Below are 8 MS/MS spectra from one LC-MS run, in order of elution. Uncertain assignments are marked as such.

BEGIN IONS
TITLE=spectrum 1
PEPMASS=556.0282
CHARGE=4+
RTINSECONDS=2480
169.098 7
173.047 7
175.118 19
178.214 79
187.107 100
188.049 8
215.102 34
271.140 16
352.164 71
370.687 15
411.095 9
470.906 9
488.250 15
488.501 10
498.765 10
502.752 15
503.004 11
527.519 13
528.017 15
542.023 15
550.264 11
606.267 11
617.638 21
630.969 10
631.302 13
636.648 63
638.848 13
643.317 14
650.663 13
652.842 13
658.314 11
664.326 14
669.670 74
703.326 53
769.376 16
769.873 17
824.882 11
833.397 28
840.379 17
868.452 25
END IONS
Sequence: DVVK[GG]QQGLRQDHPGQMDR
Conf.: probable
Intensity explained: 55% | Cleavages seen: 8 of 17 | Protein: E3 ubiquitin-protein ligase RNF213 (RNF213, Q63HN8) | Protein's organism: Homo sapiens | Observed mass: 2220.084 Da | Residues the ladder does not order: D1-V2, Q6-D11, G14-D17
Peak assignments:
- y1, 175.118
- a2, 187.107
- b2, 215.102
- y6++, 352.164
- y5, 606.267
- y15+++, 636.648
- y16+++, 669.670
- y6, 703.326
- y13++, 769.376
- y13++ 13C, 769.873
- y14-NH3++, 824.882
- y14++, 833.397
- y7, 840.379

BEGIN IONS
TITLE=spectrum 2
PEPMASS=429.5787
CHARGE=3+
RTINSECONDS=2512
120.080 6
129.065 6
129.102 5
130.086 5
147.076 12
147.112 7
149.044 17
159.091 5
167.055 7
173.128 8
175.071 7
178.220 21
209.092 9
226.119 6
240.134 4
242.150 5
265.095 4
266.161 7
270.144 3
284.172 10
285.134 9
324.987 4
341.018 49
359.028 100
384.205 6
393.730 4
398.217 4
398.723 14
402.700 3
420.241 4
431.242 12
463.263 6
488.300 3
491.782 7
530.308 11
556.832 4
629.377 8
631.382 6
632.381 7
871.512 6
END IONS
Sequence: SSIQK[GG]VVFHK
Conf.: secure
Intensity explained: 28% | Cleavages seen: 7 of 9 | Observed mass: 1285.714 Da | Residues the ladder does not order: I3-Q4
Peak assignments:
- Imm-F, 120.080
- y1-H2O, 129.102
- y1-NH3, 130.086
- a2, 147.076
- y1, 147.112
- b2, 175.071
- y2-H2O, 266.161
- b3-H2O, 270.144
- y2, 284.172
- int(VFH), 384.205
- y3, 431.242
- y7-NH3++, 491.782
- y4, 530.308
- y8++, 556.832
- y5, 629.377
- y6, 871.512

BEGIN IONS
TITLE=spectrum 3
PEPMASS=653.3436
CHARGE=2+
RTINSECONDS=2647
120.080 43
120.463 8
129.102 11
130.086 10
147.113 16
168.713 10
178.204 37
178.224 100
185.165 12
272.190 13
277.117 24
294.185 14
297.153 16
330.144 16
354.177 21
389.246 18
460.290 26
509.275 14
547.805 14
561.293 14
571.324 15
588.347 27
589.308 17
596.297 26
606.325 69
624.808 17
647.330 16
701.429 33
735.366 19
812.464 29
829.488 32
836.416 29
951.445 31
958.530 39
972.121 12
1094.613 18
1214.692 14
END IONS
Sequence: EAFEQLQAK[GG]K
Conf.: secure
Intensity explained: 36% | Cleavages seen: 7 of 9 | Protein: Outer kinetochore KNL1 complex subunit ZWINT (ZWINT, O95229) | Protein's organism: Homo sapiens | Observed mass: 1304.673 Da | Residues the ladder does not order: E1-F3
Peak assignments:
- Imm-F, 120.080
- y1-H2O, 129.102
- y1-NH3, 130.086
- y1, 147.113
- b3-H2O, 330.144
- y2, 389.246
- y3, 460.290
- y4-NH3, 571.324
- y4, 588.347
- y5, 701.429
- y6-NH3, 812.464
- y6, 829.488
- y7, 958.530

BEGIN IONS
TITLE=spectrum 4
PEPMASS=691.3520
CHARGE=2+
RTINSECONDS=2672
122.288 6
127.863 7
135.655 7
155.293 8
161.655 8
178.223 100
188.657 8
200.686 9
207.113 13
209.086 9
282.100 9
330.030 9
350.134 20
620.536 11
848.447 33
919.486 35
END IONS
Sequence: AYDIAGSTK[GG]DVK
Conf.: favoured
Also possible: AYDIAGSTKDVK[GG] [outside chance]
The site of the modification is ambiguous.
Protein: DNA topoisomerase 2-alpha (TOP2A, P11388) | Protein's organism: Homo sapiens | Observed mass: 1380.689 Da
Peak assignments (top candidate):
- a2, 207.113
- b3, 350.134
- y7, 848.447
- y8, 919.486

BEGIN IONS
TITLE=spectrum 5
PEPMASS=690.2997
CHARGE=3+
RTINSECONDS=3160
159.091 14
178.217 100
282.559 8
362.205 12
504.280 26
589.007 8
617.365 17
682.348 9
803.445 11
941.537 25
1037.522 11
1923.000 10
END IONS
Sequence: K[GG]C[Carbamidomethyl]DDDSETSNWIAANTK
Conf.: probable
Intensity explained: 32% | Cleavages seen: 4 of 16 | Protein: E3 ubiquitin-protein ligase ARIH1 (ARIH1, Q9Y4X5) | Protein's organism: Homo sapiens | Observed mass: 2067.877 Da | Residues the ladder does not order: K1-N10, N15-K17
Peak assignments:
- Imm-W, 159.091
- y3, 362.205
- y5, 504.280
- y6, 617.365
- y7, 803.445

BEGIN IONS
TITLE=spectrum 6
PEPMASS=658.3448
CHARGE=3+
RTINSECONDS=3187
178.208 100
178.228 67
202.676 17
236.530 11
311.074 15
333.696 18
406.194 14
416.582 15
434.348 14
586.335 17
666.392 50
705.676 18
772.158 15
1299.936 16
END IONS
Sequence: YLEK[GG]EEKC[Carbamidomethyl]LPPPSIR
Conf.: outside chance
Also possible: YLEKEEK[GG]C[Carbamidomethyl]LPPPSIR [outside chance]
The site of the modification is ambiguous.
Observed mass: 1972.013 Da
Peak assignments (top candidate):
- y6++, 333.696
- b3, 406.194
- y6, 666.392

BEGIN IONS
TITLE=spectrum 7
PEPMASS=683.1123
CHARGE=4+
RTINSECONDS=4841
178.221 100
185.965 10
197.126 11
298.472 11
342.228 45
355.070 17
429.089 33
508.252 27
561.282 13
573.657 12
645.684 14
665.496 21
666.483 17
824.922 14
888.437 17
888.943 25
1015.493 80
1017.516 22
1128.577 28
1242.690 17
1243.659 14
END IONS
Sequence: GLINTGVLSVGADQYLLPK[GG]DYHNK
Conf.: uncertain
Observed mass: 2728.420 Da
Peak assignments:
- y7++, 508.252
- y4, 561.282
- y14++, 888.437
- y14++ 13C, 888.943
- y7, 1015.493
- y8, 1128.577

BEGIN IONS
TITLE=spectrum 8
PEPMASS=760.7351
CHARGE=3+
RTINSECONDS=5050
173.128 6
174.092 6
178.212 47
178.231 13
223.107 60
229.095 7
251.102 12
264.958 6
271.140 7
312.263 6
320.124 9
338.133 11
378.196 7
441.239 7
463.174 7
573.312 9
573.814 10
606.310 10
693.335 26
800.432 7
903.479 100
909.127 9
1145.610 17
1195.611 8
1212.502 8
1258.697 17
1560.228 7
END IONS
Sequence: SYSMIVNNLLK[GG]PISVEGSSK
Conf.: probable
Intensity explained: 69% | Cleavages seen: 9 of 19 | Protein: Calcyclin-binding protein (CACYBP, Q9HB71) | Protein's organism: Homo sapiens | Observed mass: 2279.183 Da | Residues the ladder does not order: S1-Y2, M4-V6, N7-L9, P12-I13, V15-E16, G17-K20
Peak assignments:
- a2, 223.107
- int(NN), 229.095
- b2, 251.102
- b3-H2O, 320.124
- b3, 338.133
- y4, 378.196
- y10++, 573.312
- y10++ 13C, 573.814
- y6, 606.310
- y7, 693.335
- y14++, 800.432
- y9, 903.479
- y10, 1145.610
- y11, 1258.697

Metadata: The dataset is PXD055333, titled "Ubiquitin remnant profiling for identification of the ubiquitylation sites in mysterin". The sample comes from Homo sapiens. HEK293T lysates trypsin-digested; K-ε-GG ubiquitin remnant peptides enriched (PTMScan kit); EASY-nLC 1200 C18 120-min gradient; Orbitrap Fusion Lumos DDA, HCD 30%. Recorded for this sample: strain: HEK293T; material: cells; genotype: mysterin ATPase mutant (K2426A/K2775A) overexpression; extract: K-ε-GG ubiquitin remnant peptide enrichment. Proteolysis was carried out with trypsin. Acquisition details: instrument Orbitrap Fusion Lumos, fragmentation HCD.